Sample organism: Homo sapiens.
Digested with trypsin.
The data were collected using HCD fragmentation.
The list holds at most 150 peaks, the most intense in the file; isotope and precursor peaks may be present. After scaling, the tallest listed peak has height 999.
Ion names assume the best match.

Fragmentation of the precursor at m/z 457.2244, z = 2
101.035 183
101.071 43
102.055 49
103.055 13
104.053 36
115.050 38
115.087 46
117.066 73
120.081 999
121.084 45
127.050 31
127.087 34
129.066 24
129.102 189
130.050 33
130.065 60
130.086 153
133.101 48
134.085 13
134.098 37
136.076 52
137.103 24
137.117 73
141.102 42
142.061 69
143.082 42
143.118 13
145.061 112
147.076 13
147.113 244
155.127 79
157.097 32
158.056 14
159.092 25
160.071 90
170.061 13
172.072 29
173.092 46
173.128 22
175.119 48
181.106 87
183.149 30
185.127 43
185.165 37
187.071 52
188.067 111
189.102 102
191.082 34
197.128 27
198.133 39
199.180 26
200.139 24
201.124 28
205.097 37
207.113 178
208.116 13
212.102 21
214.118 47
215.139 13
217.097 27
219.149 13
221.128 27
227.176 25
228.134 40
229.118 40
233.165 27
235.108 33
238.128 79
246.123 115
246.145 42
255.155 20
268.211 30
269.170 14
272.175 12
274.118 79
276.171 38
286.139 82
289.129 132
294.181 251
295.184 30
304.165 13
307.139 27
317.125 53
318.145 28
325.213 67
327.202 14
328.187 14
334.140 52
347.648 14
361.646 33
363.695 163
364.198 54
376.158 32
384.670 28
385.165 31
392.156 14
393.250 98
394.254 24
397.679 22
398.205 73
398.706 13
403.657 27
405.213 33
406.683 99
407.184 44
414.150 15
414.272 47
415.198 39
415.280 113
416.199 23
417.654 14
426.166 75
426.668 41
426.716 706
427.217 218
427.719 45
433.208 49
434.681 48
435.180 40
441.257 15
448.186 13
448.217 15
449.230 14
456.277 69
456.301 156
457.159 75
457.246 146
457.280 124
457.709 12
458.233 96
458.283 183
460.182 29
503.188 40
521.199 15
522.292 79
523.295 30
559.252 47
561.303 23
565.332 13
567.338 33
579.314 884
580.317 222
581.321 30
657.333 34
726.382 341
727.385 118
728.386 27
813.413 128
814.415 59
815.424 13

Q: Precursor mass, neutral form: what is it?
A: 912.434 Da, the result of (m/z minus 1.00728) times 2.

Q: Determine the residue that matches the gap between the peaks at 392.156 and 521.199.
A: Between the peaks lies a gap of 129.043, matching glutamate (E), for which the residue mass is 129.043.

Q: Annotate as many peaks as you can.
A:
ion	m/z
y1	147.113
y2	294.181
y3	393.250
y4	522.292
y5	579.314
y6	726.382
y6^2	363.695
y7	813.413
b1	101.035
b2	188.067
b4	392.156
b5	521.199
y1-H2O	129.102
y1-NH3	130.086
y2-H2O	276.171
y5-H2O	561.303
y7-H2O^2	398.205
b3-H2O	317.125
b5-H2O	503.188
a2	160.071
a3	307.139
parent-H2O^2	448.217
GE internal	187.071
EV-CO internal	201.124
FG internal	205.097
SF-CO internal	207.113
SF-H2O internal	217.097
EV internal	229.118
SF internal	235.108
GEV internal	286.139
FGE internal	334.140
FGEV internal	433.208
immonium E	102.055
immonium F	120.081
immonium F+i	121.084
SF-CO internal+i	208.116
y2+i	295.184
y6^2+i	364.198
y3+i	394.254
y7-H2O^2+i	398.706
y4+i	523.295
y5+i	580.317
y5+2i	581.321
y6+i	727.385
y6+2i	728.386
y7+i	814.415
y7+2i	815.424

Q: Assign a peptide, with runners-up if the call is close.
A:
#1 (+43.01)-GSFGEVFK - 0.99